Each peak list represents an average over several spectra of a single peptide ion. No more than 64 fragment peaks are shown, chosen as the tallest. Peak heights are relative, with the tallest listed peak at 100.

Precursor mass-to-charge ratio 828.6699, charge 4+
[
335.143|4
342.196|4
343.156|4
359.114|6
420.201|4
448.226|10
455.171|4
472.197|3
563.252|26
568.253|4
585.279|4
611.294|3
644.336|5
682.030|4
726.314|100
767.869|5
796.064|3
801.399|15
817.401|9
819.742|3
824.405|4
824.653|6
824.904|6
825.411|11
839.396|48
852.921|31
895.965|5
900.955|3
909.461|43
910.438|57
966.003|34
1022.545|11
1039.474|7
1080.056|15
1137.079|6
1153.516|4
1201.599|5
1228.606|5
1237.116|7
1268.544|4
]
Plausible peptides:
- NSVLSTHSLLEHTDVAILLDNEAIYDIC[Carbamidomethyl]R | near certain, 99%
PTMs: carbamidomethylation on C28; Calculated monoisotopic mass: 3310.6504 Da; Matched intensity: 95%; Cleavages seen: 14 of 28
Marked peaks: 335.143 = y2 | 342.196 = int. LLD | 343.156 = int. LDN | 359.114 = int. DNE | 420.201 = y6++ | 448.226 = y3 | 472.197 = int. LDNE | 563.252 = y4 | 568.253 = y9-H2O++ | 585.279 = b6-NH3 | 644.336 = b18+++ | 682.030 = b19+++ | 726.314 = y5 | 767.869 = b14++ | 801.399 = b22+++ | 817.401 = b15++ | 824.405 = precursor-NH3++++ | 824.653 = precursor-NH3++++ isotope | 824.904 = precursor-NH3++++ 2nd isotope | 839.396 = y6 | 852.921 = b16++ | 900.955 = b17-NH3++ | 909.461 = b17++ | 910.438 = y7 | 966.003 = b18++ | 1022.545 = b19++ | 1039.474 = y8 | 1080.056 = b20++ | 1137.079 = b21++ | 1153.516 = y9 | 1201.599 = b22++ | 1228.606 = b23-NH3++ | 1237.116 = b23++ | 1268.544 = y10

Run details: Organism(s): Zea mays. Fragmentation by CID.